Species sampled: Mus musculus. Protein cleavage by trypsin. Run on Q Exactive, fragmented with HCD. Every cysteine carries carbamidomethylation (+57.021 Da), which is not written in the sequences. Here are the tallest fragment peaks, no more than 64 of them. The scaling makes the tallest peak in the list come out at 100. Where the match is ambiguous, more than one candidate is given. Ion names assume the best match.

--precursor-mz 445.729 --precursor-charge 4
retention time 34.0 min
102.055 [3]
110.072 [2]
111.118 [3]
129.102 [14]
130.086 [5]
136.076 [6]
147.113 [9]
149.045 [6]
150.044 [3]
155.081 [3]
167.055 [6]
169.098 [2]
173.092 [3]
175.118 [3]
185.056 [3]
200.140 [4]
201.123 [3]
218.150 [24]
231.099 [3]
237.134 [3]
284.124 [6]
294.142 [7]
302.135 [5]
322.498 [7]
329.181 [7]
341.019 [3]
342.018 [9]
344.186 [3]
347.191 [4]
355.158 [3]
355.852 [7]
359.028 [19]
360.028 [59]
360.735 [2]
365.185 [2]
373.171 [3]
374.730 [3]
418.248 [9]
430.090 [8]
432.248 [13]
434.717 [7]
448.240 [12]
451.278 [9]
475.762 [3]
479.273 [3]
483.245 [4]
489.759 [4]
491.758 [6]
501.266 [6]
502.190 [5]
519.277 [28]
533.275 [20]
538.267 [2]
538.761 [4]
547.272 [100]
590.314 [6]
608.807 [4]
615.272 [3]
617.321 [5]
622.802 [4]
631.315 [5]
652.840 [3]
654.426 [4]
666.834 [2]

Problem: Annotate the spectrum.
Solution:
147.113 → y1
218.150 → y2
347.191 → y3
448.240 → y4
519.277 → y5
590.314 → y6
344.186 → y7²⁺
502.190 → b4
615.272 → b5
434.717 → b7²⁺
483.245 → b8²⁺
322.498 → b8³⁺
547.272 → b9²⁺
365.185 → b9³⁺
631.315 → b11²⁺
666.834 → b12²⁺
129.102 → y1-H2O
130.086 → y1-NH3
200.140 → y2-H2O
201.123 → y2-NH3
329.181 → y3-H2O
501.266 → y5-H2O
538.267 → b9-H2O²⁺
538.761 → b9-NH3²⁺
622.802 → b11-NH3²⁺
155.081 → internal AT-H2O
169.098 → internal PA
173.092 → internal AT
231.099 → internal TE
284.124 → internal ATE-H2O
302.135 → internal ATE
373.171 → internal AATE
479.273 → internal PRPQ
102.055 → immonium E

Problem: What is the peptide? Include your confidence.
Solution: DDDRIPRPQPAATEAK
Confidence in the match: 99%